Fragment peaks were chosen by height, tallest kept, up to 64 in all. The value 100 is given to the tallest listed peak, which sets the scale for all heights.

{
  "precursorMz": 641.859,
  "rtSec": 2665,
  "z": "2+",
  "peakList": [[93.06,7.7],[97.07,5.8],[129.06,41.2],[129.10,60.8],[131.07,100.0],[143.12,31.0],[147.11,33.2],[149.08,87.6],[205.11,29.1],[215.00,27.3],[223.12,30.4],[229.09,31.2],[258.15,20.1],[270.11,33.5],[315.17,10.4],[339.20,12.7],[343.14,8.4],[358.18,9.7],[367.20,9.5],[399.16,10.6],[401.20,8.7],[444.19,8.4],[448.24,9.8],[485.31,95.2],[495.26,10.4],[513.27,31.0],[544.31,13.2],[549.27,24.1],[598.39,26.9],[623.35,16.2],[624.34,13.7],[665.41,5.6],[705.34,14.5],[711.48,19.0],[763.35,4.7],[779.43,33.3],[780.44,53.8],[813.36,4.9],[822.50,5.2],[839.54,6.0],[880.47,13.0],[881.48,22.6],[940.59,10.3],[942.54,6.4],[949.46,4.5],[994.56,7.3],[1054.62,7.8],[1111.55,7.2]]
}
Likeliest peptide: NNNTQILPLQK
Reliability: 99%
Modifications: none | Molecular formula: C55H95N17O18 | Theoretical neutral mass: 1281.7041 Da | Cleavages seen: 7 of 10 | Neutral mass: 1281.703 Da
Fragment annotation: 147.11 y1; 485.31 y4; 598.39 y5; 711.48 y6; 839.54 y7; 940.59 y8; 1054.62 y9; 229.09 b2; 343.14 b3; 444.19 b4; 129.10 y1-H2O; 258.15 y2-NH3; 339.20 internal-PLQ

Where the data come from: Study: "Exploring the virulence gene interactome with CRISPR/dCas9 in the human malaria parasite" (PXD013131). Sample species: Plasmodium falciparum 3D7. Recorded for this sample: strain: 3D7. Proteolysis: trypsin. Which instrument and fragmentation? Q Exactive HF-X and HCD.